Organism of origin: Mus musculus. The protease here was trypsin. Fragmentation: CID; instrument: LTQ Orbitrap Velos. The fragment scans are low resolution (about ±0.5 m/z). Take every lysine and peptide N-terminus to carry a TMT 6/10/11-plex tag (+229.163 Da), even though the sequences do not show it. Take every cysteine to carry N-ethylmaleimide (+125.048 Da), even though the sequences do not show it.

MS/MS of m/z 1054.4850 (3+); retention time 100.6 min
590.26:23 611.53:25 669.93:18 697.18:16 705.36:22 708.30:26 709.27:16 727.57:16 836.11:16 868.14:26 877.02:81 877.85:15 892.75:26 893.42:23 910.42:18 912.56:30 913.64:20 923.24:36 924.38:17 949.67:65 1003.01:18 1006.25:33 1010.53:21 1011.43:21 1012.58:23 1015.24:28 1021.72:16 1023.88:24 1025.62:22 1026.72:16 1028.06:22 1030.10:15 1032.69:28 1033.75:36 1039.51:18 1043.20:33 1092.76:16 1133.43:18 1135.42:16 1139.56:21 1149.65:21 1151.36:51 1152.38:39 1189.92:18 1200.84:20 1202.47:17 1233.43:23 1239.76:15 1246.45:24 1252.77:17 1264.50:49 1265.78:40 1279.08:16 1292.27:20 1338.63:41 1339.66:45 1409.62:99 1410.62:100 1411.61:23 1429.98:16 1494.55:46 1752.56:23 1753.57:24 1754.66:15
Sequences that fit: {"YFNAGQTCVAPDYILCSQEM[+15.9949]QER": "fairly high"}
Mods: oxidation on M20
Formula: C134[13C]4H206N33[15N]O45S3
Mass error: +6.0 ppm
Explained intensity: 47%
Cleavages seen: 10 of 22
Neutral mass: 3160.433 Da
Identified fragments:
590.26 23 ?
611.53 25 ?
669.93 18 b9++
697.18 16 ?
705.36 22 ?
708.30 26 y5+
709.27 16 ?
727.57 16 ?
836.11 16 ?
868.14 26 ?
877.02 81 y13++
877.85 15 ?
892.75 26 b13++
893.42 23 ?
910.42 18 b6+
912.56 30 y14++
913.64 20 ?
923.24 36 y7+
924.38 17 y7+ isotope
949.67 65 b14++
1003.01 18 ?
1006.25 33 b15++
1010.53 21 ?
1011.43 21 ?
1012.58 23 ?
1015.24 28 ?
1021.72 16 ?
1023.88 24 ?
1025.62 22 ?
1026.72 16 ?
1028.06 22 ?
1030.10 15 ?
1032.69 28 ?
1033.75 36 ?
1039.51 18 ?
1043.20 33 ?
1092.76 16 ?
1133.43 18 y8-H2O+
1135.42 16 ?
1139.56 21 ?
1149.65 21 ?
1151.36 51 y8+
1152.38 39 y8+ isotope
1189.92 18 ?
1200.84 20 ?
1202.47 17 ?
1233.43 23 ?
1239.76 15 ?
1246.45 24 y9-H2O+
1252.77 17 ?
1264.50 49 y9+
1265.78 40 ?
1279.08 16 ?
1292.27 20 b19++
1338.63 41 b9+
1339.66 45 ?
1409.62 99 b10+
1410.62 100 b10+ isotope
1411.61 23 ?
1429.98 16 ?
1494.55 46 b22++
1752.56 23 ?
1753.57 24 ?
1754.66 15 ?